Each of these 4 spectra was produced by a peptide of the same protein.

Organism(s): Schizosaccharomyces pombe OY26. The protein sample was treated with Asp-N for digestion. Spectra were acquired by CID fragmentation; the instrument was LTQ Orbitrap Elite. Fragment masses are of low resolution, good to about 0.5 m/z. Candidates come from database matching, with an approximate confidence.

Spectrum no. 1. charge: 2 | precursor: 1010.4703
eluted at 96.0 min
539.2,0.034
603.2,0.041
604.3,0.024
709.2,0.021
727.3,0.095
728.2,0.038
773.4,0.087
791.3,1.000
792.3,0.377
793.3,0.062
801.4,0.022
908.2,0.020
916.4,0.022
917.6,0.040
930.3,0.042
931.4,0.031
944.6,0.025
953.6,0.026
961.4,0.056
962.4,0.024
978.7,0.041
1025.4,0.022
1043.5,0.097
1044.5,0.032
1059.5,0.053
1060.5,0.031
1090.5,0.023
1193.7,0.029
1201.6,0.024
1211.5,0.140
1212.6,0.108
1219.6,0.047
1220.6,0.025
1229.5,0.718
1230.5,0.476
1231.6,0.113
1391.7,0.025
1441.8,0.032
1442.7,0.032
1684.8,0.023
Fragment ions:
791.3	y(7)
961.4	y(9)
1090.5	y(10)
1219.6	y(11)
917.6	y(18)^2
801.4	b(9)
930.3	b(10)
1059.5	b(11)
1229.5	b(13)
1441.8	b(15)
1684.8	b(17)
916.4	b(18)^2
1211.5	b(13)-18
773.4	a(9)
792.3	y(7) M+1
931.4	b(10) M+1
962.4	y(9) M+1
1060.5	b(11) M+1
1212.6	b(13)-18 M+1
1220.6	y(11) M+1
1230.5	b(13) M+1
1442.7	b(15) M+1
What it could be:
#1 DAKVGSATAEEGIPDGWM[Oxidation]GL (99%)

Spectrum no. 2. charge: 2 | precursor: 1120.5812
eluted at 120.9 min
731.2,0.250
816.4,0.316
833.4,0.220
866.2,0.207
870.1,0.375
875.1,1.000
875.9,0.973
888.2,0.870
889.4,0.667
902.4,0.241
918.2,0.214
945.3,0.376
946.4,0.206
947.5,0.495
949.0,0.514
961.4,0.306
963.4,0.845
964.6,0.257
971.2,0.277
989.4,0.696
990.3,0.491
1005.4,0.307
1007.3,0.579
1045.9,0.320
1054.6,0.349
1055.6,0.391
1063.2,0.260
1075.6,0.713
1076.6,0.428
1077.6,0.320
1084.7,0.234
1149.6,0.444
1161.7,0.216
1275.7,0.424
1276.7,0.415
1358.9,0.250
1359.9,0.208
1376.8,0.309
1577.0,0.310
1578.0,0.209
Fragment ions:
1063.2	y(20)^2
947.5	b(9)
1075.6	b(10)
1275.7	b(12)
1376.8	b(13)
1577.0	b(15)
875.1	b(17)^2
1076.6	b(10) M+1
1276.7	b(12) M+1
1578.0	b(15) M+1
What it could be:
#1 DASAVEAFRKSLTSLGDIFVN (99%)

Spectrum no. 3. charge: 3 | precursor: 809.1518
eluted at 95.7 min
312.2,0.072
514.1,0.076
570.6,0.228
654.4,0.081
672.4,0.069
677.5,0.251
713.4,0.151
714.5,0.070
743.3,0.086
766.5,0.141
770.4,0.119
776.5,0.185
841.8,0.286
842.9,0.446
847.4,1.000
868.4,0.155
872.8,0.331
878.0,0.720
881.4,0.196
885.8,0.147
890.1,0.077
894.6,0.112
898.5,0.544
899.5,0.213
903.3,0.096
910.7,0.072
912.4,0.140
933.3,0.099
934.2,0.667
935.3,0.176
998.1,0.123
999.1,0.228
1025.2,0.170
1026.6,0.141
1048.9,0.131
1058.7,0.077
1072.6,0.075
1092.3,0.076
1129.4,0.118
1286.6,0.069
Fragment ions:
713.4	y(6)
898.5	y(8)
1026.6	y(9)
514.1	y(9)^2
570.6	y(10)^2
677.5	y(12)^2
841.8	y(15)^2
878.0	y(16)^2
934.2	y(17)^2
998.1	y(18)^2
1048.9	y(19)^2
1092.3	y(20)^2
766.5	y(21)^3
672.4	b(6)
743.3	b(7)
1072.6	b(10)
1286.6	b(12)
770.4	b(21)^3
881.4	y(8)-17
776.5	y(14)-18^2
312.2	b(3)-18
654.4	b(6)-18
714.5	y(6) M+1
899.5	y(8) M+1
What it could be:
#1 [Acetyl]-SLSTKLAITDVDLKGKNVLIRV (99%)

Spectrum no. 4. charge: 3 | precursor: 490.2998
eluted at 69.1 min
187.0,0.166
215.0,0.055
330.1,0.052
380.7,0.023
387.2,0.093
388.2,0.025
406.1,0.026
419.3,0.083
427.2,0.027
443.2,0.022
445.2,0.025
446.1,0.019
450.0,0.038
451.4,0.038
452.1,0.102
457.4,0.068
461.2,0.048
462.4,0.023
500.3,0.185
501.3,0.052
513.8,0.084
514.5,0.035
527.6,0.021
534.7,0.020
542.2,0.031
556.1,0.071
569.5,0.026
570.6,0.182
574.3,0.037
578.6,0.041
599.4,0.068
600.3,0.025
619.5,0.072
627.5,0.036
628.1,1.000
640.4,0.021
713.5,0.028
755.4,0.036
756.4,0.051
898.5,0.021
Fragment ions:
387.2	y(3)
500.3	y(4)
599.4	y(5)
713.5	y(6)
898.5	y(8)
450.0	y(8)^2
513.8	y(9)^2
570.6	y(10)^2
628.1	y(11)^2
419.3	y(11)^3
452.1	y(12)^3
215.0	b(2)
330.1	b(3)
443.2	b(4)
756.4	b(7)
187.0	a(2)
388.2	y(3) M+1
501.3	y(4) M+1
600.3	y(5) M+1
What it could be:
#1 DVDLKGKNVLIRV (99%)

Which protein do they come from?
Phosphoglycerate kinase (pgk1, O60101).

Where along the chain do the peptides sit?
SLSTKLAITDVDLKGKNVLIRV (2-23), DVDLKGKNVLIRV (11-23), DASAVEAFRKSLTSLGDIFVN (141-161), DAKVGSATAEEGIPDGWMGL (292-311).

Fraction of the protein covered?
15% (63 of 414 residues).